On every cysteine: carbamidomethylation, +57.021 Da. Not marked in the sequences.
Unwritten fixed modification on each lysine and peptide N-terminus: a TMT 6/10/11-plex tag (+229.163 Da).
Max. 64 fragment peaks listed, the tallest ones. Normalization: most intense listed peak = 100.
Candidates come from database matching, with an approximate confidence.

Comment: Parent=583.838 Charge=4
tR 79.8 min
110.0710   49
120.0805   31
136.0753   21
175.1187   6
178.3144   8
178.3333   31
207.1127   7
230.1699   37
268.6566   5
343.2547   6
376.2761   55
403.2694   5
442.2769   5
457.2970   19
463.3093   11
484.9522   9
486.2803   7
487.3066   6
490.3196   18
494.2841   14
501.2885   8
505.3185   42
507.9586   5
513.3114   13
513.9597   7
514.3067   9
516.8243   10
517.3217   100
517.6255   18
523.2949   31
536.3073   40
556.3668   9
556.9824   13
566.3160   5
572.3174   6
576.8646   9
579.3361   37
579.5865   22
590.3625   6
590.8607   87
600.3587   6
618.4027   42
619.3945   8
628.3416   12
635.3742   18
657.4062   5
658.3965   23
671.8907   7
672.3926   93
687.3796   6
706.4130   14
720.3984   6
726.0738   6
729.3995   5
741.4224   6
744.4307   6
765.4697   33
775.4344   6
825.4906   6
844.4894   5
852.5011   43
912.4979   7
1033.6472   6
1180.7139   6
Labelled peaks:
517.32 b5²⁺
672.39 b7²⁺
590.86 b6²⁺
376.28 y1
110.07 immonium H
852.50 y5
618.40 y3
505.32 y2
579.34 prec-H2O⁴⁺
230.17 whole tag
765.47 y4
120.08 immonium F
523.29 b9³⁺
579.59 prec-NH3⁴⁺
136.08 immonium Y
494.28 b8³⁺
486.28 y6-H2O²⁺
572.32 b10³⁺
1033.65 b5
1180.71 b6
775.43 b9-H2O²⁺
487.31 y2-H2O
403.27 b3²⁺
Proposed peptides:
1. KAFLDFYHSFLEK, near certain
Calculated monoisotopic mass: 2331.3236 Da; Cleavages seen: 9 of 12; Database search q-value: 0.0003; Protein match: Rho guanine nucleotide exchange factor 1 (ARHGEF1, Q92888); Residues the ladder does not order: K1-F3, L4-D5

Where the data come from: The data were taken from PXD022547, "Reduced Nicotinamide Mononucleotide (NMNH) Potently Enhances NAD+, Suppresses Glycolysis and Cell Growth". Sample from Homo sapiens. Sample details: material: cultured cells. The peptides come from proteins digested with trypsin. Mass spectrometer Orbitrap Fusion Lumos, fragmentation HCD.